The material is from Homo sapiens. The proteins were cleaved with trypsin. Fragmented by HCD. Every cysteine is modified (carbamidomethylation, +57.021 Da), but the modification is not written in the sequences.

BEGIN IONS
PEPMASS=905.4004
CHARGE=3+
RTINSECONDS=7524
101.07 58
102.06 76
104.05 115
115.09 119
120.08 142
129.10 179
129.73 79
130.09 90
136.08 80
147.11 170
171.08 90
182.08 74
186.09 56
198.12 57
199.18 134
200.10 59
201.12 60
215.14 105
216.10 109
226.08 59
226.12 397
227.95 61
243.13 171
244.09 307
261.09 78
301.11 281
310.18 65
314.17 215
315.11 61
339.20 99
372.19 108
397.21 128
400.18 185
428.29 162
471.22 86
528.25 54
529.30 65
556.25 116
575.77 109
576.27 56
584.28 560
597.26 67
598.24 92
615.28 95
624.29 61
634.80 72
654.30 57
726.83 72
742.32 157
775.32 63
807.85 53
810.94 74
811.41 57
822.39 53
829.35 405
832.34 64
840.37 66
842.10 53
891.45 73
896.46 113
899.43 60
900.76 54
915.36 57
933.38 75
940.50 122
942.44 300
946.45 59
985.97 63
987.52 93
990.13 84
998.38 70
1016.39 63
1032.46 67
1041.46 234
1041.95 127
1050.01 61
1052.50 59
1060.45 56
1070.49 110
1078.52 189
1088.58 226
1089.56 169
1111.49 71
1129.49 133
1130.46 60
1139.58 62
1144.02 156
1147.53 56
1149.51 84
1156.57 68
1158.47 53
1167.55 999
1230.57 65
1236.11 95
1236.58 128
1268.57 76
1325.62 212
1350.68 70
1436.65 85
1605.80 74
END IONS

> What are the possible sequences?
NEGVAGSPCGSLMEGTPQISSEESYK (firm, 99%)

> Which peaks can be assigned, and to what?
| m/z | ion |
|---|---|
| 101.07 | Imm-Q |
| 102.06 | Imm-E |
| 104.05 | Imm-M |
| 129.10 | y1-H2O |
| 130.09 | y1-NH3 |
| 136.08 | Imm-Y |
| 147.11 | y1 |
| 198.12 | int. PQ-CO |
| 201.12 | int. SL |
| 216.10 | a2 |
| 226.08 | b2-H2O |
| 226.12 | int. PQ |
| 244.09 | b2 |
| 261.09 | int. ME |
| 301.11 | b3 |
| 310.18 | y2 |
| 315.11 | int. PCG |
| 339.20 | int. PQI |
| 372.19 | a4 |
| 397.21 | y3 |
| 400.18 | b4 |
| 471.22 | b5 |
| 528.25 | b6 |
| 575.77 | y10-NH3++ |
| 584.28 | y10++ |
| 597.26 | b7-H2O |
| 598.24 | b7-NH3 |
| 615.28 | b7 |
| 634.80 | y11++ |
| 654.30 | y12-H2O++ |
| 742.32 | y6 |
| 829.35 | y7 |
| 942.44 | y8 |
| 1041.46 | y19-H2O++ |
| 1041.95 | y19-NH3++ |
| 1052.50 | y9-H2O |
| 1070.49 | y9 |
| 1111.49 | b12-H2O |
| 1129.49 | b12 |
| 1149.51 | y22-NH3++ |
| 1167.55 | y10 |
| 1325.62 | y12 |
| 1436.65 | y13-H2O |